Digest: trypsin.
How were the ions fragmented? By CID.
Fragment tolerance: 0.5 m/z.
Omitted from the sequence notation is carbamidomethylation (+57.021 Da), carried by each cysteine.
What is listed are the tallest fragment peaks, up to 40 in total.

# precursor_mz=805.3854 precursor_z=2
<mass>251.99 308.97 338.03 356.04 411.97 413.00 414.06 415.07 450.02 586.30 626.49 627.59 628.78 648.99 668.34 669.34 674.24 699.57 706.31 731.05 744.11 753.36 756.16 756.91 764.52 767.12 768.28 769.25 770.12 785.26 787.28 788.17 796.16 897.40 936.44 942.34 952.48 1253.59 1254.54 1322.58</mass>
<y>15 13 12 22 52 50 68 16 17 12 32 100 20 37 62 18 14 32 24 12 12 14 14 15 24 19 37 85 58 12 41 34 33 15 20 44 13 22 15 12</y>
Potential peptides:
1) VLCEGN(deam)GPNPPADIR (0.80)
Neutral mass: 1608.756 Da
Fragment ions: y6 = 668.34, y9 = 936.44, y13++ = 699.57, y14++ = 756.16, b6 = 674.24, b7 = 731.05, b9 = 942.34, b13 = 1322.58, prec-H2O++ = 796.16, y6 isotope = 669.34